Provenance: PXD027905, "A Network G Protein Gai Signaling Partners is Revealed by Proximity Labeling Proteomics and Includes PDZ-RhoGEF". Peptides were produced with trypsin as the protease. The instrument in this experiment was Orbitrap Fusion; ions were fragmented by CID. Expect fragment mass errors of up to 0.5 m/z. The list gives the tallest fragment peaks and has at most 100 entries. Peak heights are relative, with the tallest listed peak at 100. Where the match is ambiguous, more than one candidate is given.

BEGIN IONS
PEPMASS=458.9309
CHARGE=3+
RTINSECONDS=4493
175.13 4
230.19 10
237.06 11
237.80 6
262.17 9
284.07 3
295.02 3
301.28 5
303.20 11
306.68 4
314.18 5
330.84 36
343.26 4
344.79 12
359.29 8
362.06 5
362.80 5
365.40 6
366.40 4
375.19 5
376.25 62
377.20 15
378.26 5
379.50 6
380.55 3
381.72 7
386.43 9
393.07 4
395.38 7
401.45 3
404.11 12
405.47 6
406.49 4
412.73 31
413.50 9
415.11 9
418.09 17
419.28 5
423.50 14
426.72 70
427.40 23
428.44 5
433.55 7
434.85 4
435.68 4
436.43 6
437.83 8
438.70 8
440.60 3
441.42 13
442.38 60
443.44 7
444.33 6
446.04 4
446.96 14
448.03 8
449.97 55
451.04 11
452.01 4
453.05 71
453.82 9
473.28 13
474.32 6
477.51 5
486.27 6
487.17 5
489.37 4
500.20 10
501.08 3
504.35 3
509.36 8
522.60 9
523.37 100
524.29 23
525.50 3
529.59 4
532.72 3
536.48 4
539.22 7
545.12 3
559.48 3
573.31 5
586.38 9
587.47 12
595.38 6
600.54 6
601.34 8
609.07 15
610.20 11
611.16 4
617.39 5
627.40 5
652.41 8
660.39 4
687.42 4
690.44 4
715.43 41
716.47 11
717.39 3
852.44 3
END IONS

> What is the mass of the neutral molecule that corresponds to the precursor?
1373.771 Da = 3 × (m/z − 1.00728).

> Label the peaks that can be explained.
mz,ion
376.25,y1 +K(+229.16)
523.37,y2 +F
262.17,y2²⁺
660.39,y3 +H
330.84,y3²⁺
586.38,b3 +(+229.16)-ELN
715.43,b4 +E
852.44,b5 +H
426.72,b5²⁺
386.43,y4-H2O²⁺
453.05,p-H2O³⁺
377.20,y1 isotope
524.29,y2 isotope
716.47,b4 isotope

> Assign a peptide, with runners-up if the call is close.
(+229.16)-ELNEHFK(+229.16)
Probability: 98%

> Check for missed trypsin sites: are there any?
It has none.

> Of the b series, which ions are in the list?
b3, b4 and b5.

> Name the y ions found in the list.
y1, y2 and y3.

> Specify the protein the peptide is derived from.
Sulfate transporter (SLC26A2, P50443), residues 320 to 326.